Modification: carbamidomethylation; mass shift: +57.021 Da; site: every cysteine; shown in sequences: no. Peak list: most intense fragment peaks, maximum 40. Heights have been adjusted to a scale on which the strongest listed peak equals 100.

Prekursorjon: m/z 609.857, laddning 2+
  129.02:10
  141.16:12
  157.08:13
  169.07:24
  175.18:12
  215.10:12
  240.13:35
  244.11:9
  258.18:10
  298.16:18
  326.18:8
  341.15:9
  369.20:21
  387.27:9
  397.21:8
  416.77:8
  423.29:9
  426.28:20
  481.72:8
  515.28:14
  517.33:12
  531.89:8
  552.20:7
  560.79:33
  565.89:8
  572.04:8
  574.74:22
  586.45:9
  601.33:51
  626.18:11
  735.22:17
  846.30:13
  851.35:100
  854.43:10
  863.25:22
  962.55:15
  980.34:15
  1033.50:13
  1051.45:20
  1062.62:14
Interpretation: RHAPLEQLVR
How sure: 0.99
Formula: C53H91N19O14; Share of listed intensity explained: 25%; Protein's organism: Homo sapiens; Order taken from the database: H2-A3, P4-E6, L8-V9
Annotated peaks:
  129.02:10 [a1]
  141.16:12 [n/a]
  157.08:13 [y1-H2O]
  169.07:24 [n/a]
  175.18:12 [y1]
  215.10:12 [n/a]
  240.13:35 [n/a]
  244.11:9 [n/a]
  258.18:10 [n/a]
  298.16:18 [n/a]
  326.18:8 [n/a]
  341.15:9 [n/a]
  369.20:21 [y3-H2O]
  387.27:9 [y3]
  397.21:8 [n/a]
  416.77:8 [b7²⁺]
  423.29:9 [n/a]
  426.28:20 [n/a]
  481.72:8 [n/a]
  515.28:14 [y4]
  517.33:12 [n/a]
  531.89:8 [y9²⁺]
  552.20:7 [n/a]
  560.79:33 [n/a]
  565.89:8 [n/a]
  572.04:8 [n/a]
  574.74:22 [n/a]
  586.45:9 [n/a]
  601.33:51 [prec-H2O²⁺]
  626.18:11 [n/a]
  735.22:17 [n/a]
  846.30:13 [n/a]
  851.35:100 [n/a]
  854.43:10 [y7]
  863.25:22 [n/a]
  962.55:15 [n/a]
  980.34:15 [n/a]
  1033.50:13 [n/a]
  1051.45:20 [n/a]
  1062.62:14 [y9]

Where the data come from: The study covers Homo sapiens and Human coronavirus OC43. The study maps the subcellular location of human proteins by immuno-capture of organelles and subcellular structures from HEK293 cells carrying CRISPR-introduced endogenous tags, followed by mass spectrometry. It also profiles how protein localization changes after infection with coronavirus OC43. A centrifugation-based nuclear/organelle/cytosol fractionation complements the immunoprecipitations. The sample: strain: HEK293; material: cells. Enzyme used for proteolysis: trypsin. Run on Orbitrap Fusion Lumos, fragmented with HCD. Fragment masses are of low resolution, good to about 0.5 m/z.